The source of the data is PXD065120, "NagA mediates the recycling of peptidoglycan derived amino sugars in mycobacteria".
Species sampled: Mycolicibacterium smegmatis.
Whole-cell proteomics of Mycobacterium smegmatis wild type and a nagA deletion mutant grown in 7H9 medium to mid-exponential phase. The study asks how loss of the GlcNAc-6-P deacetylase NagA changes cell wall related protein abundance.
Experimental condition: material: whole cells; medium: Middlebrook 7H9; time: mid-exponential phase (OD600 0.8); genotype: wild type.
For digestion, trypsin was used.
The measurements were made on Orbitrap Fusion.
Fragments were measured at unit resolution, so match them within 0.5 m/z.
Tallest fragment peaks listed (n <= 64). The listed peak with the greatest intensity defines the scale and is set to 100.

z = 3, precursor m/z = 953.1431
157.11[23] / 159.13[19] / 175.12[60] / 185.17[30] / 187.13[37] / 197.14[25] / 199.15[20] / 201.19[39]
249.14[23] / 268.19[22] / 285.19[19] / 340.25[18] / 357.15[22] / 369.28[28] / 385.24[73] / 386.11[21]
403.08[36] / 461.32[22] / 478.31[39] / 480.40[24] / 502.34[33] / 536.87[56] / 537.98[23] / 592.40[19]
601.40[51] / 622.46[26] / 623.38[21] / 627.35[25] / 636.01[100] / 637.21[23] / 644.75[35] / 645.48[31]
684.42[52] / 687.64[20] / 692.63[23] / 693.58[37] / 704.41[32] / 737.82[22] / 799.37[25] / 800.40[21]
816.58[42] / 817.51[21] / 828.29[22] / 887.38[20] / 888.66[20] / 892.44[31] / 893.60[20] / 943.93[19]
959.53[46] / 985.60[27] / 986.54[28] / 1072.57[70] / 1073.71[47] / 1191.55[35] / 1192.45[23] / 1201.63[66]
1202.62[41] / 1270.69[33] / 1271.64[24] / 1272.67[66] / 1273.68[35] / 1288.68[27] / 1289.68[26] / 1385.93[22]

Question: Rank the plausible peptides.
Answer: IADRMEENLESIALAESWDNGKPIR
Reliability: confident

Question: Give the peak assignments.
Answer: 175.12 = y1, 385.24 = y3, 684.42 = y6, 799.37 = y7, 985.60 = y8, 1272.67 = y11, 693.58 = y12^2, 185.17 = b2, 959.53 = b8, 480.40 = b8^2, 1288.68 = b11, 644.75 = b11^2, 157.11 = y1-H2O or a2, 536.87 = b9^2 or y9^2, 601.40 = b10^2 or y10^2, 1072.57 = y9 or b9, 1201.63 = y10 or b10, 1270.69 = b11-H2O or y22-H2O^2, 159.13 = immonium W, 386.11 = y3+i, 1273.68 = y11+i, 1289.68 = b11+i

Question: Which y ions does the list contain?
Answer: y1, y3, y6, y7, y8, y11 and y12.

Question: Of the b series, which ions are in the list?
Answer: b2, b8 and b11.

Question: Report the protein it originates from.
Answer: Probable aldehyde dehydrogenase (MSMEG_1543, A0QSN7), residues 95 to 119; number of other genes with the same peptide: 1.